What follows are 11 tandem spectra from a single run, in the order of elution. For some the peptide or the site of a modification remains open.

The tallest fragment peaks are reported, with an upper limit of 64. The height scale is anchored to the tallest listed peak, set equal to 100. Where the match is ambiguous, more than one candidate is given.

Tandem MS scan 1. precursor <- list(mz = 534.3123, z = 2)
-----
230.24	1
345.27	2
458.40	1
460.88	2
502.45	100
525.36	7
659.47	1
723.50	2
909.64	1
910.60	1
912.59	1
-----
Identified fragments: nothing assigned
Possible peptides: unassigned

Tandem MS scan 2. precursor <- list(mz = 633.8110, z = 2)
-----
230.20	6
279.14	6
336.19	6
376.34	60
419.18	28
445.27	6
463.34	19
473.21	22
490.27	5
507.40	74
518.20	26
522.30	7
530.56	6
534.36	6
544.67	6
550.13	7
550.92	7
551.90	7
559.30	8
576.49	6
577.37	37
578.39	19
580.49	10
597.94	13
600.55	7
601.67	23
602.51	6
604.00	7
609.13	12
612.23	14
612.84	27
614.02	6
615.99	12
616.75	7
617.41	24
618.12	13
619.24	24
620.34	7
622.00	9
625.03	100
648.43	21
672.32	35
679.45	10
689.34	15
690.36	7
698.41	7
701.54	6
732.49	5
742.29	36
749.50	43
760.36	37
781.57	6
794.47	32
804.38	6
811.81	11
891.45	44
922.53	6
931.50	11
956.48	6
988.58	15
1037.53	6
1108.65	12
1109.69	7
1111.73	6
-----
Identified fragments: nothing assigned
Possible peptides: none found

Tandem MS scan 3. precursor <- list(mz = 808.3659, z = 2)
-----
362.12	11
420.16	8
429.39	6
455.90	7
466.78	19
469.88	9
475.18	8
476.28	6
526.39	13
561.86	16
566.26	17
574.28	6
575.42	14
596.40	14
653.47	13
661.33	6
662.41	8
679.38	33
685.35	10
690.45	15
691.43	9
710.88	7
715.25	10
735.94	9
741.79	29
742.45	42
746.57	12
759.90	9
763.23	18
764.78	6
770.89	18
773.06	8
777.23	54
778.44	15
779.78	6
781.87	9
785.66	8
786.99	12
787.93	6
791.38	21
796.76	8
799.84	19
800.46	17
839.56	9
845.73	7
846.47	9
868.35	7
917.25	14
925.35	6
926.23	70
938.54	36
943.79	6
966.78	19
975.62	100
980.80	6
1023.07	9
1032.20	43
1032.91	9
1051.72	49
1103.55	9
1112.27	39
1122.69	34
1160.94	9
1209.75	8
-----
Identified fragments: nothing assigned
Possible peptides: no peptide assigned

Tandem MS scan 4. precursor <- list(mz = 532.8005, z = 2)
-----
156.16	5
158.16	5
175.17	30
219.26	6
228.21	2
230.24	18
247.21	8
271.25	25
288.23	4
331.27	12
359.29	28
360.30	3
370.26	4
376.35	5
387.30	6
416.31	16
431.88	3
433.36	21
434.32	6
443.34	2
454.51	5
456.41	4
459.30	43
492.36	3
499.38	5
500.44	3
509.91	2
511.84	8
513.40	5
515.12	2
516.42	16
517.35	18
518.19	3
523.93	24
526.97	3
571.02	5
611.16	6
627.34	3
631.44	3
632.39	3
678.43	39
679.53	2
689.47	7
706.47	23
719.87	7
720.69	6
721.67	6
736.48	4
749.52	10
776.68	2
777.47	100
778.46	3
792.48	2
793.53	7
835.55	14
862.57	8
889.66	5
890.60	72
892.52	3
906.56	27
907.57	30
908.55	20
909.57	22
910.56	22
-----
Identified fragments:
* 158.16 = y1-NH3
* 175.17 = y1
* 271.25 = y2-NH3
* 288.23 = y2
* 331.27 = a1
* 359.29 = b1
* 360.30 = b1 isotope
* 387.30 = y3
* 416.31 = b2
* 513.40 = b3-H2O
* 516.42 = y4-H2O
* 517.35 = y4-NH3
* 518.19 = y4-NH3 isotope
* 523.93 = prec-H2O++
* 631.44 = y5-H2O
* 632.39 = y5-NH3
* 678.43 = b4
* 679.53 = b4 isotope
* 689.47 = y6-NH3
* 706.47 = y6
* 777.47 = b5
* 778.46 = b5 isotope
* 862.57 = a6
* 890.60 = b6
Possible peptides:
1. (+229.16)-EGDFVLR, medium, 70%

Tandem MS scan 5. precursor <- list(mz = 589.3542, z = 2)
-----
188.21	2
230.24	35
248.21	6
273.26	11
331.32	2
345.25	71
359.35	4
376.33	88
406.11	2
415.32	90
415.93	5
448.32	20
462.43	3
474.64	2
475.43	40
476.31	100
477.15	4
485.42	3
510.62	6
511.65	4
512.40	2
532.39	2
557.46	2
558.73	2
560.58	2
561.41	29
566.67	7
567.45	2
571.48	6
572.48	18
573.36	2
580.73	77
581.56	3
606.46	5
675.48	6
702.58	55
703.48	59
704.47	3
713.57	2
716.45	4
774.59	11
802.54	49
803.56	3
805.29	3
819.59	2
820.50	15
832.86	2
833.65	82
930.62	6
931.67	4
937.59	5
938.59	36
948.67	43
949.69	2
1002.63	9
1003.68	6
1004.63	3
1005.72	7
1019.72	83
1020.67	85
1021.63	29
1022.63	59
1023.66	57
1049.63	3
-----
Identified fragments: nothing assigned
Possible peptides: unknown

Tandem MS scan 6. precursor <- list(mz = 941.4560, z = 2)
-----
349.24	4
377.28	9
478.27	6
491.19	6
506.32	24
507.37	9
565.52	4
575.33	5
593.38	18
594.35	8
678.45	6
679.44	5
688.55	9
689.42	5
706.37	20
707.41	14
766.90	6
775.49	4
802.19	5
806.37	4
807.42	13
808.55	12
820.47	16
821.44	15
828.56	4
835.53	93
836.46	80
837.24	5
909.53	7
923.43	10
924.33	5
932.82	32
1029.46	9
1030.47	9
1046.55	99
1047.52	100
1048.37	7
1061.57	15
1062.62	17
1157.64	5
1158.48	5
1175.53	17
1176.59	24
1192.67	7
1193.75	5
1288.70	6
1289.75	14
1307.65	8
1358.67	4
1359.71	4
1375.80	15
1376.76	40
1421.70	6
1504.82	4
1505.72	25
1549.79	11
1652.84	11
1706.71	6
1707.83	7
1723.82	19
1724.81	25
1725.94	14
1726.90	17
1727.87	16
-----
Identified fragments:
* 349.24 = a1
* 377.28 = b1
* 478.27 = a2
* 506.32 = b2
* 507.37 = b2 isotope
* 565.52 = a3
* 593.38 = b3
* 594.35 = b3 isotope
* 678.45 = a4
* 688.55 = b4-H2O or y12++
* 706.37 = b4
* 807.42 = a5
* 820.47 = y7
* 835.53 = b5
* 932.82 = prec-NH3++
* 1029.46 = y9-NH3
* 1046.55 = y9
* 1061.57 = b7
* 1157.64 = y10-H2O
* 1158.48 = y10-NH3
* 1175.53 = y10
* 1192.67 = b8
* 1193.75 = b8 isotope
* 1289.75 = b9-NH3
* 1358.67 = y12-NH3
* 1359.71 = y12-NH3 isotope
* 1375.80 = y12
* 1504.82 = y13
* 1706.71 = b13
* 1707.83 = b13 isotope
Possible peptides:
1. (+229.16)-FESLEPEMNNQASR picked at isotope +1, fairly high, 90%
Mods: a TMT 6/10/11-plex tag on the N-terminus
Elemental formula: C76[13C]4H126N21[15N]O28S
Residues whose order the peaks leave open: P6-E7, N9-S13

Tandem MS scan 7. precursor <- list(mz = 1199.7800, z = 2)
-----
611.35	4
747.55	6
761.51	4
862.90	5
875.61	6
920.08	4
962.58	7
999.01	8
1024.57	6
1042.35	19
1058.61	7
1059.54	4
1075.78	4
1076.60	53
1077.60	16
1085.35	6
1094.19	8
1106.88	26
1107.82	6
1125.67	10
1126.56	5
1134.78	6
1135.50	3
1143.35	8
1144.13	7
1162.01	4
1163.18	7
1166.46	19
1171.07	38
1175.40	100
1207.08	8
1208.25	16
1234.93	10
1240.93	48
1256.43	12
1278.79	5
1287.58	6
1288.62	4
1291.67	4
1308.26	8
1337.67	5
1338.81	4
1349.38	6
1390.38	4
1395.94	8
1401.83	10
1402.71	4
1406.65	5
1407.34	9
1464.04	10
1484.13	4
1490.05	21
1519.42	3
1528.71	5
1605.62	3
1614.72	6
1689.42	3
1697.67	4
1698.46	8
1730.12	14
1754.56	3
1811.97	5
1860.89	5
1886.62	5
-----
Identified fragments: nothing assigned
Possible peptides: unknown

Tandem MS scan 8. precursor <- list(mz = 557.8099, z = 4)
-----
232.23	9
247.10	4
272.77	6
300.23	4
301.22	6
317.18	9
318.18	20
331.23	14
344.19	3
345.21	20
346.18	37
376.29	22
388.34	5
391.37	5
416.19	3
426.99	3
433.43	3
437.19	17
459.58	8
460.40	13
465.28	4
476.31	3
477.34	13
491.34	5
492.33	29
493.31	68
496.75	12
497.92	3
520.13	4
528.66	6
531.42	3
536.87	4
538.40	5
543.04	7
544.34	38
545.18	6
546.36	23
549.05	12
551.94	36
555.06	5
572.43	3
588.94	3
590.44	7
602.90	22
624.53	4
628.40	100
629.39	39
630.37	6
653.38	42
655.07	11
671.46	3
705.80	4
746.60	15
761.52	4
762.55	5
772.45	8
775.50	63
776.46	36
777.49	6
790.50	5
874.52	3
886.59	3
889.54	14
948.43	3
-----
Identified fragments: nothing assigned
Possible peptides: unassigned

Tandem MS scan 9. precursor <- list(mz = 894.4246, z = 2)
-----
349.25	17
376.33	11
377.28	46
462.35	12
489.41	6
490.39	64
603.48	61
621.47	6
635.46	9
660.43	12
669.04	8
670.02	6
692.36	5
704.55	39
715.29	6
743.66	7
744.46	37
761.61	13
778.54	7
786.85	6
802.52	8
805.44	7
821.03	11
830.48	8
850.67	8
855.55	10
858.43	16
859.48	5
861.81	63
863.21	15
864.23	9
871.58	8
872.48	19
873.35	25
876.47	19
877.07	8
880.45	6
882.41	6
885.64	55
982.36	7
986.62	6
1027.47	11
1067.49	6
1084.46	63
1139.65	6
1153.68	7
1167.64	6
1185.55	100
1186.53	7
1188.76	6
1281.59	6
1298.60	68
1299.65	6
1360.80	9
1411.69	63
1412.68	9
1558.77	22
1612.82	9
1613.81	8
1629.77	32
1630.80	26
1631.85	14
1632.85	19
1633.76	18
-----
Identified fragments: nothing assigned
Possible peptides: no peptide assigned

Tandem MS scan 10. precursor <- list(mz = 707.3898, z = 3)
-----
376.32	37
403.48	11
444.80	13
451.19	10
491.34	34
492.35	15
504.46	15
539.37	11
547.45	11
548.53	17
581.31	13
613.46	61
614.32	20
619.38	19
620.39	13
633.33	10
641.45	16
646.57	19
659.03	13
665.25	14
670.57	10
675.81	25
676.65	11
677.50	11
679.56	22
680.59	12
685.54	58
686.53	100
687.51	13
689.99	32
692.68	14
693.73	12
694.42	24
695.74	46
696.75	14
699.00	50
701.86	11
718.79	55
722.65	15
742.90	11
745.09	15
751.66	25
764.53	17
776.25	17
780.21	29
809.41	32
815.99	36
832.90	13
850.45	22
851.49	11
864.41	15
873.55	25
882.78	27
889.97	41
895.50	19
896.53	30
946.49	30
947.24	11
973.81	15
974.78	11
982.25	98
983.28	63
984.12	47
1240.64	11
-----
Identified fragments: nothing assigned
Possible peptides: not identified

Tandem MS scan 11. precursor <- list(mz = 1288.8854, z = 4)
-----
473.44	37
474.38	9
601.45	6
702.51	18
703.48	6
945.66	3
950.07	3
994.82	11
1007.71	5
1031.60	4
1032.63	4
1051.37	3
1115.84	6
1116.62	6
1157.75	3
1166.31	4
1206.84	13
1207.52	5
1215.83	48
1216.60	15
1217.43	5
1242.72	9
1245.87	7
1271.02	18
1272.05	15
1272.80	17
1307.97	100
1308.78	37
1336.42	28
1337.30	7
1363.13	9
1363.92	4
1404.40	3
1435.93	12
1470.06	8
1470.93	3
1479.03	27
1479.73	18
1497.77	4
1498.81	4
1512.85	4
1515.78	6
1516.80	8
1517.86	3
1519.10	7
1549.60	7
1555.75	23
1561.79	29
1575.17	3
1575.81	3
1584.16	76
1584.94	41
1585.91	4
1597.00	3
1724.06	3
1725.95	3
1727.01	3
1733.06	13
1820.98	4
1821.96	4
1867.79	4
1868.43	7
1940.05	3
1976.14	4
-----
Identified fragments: nothing assigned
Possible peptides: not identified

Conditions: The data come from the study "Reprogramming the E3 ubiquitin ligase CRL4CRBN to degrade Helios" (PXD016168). Sample organism: Homo sapiens. The sample: run type: fraction series; strain: Jurkat; material: cells; health: T-cell acute lymphoblastic leukemia cell line; time: 4 hours; tmt channels: vehicle (DMSO) x3, ALV1 1 µM, ALV2 1 µM; fraction: 13. Digestion was done with trypsin. Which instrument and fragmentation? Orbitrap Fusion Lumos and CID. The fragment scans are low resolution (about ±0.5 m/z).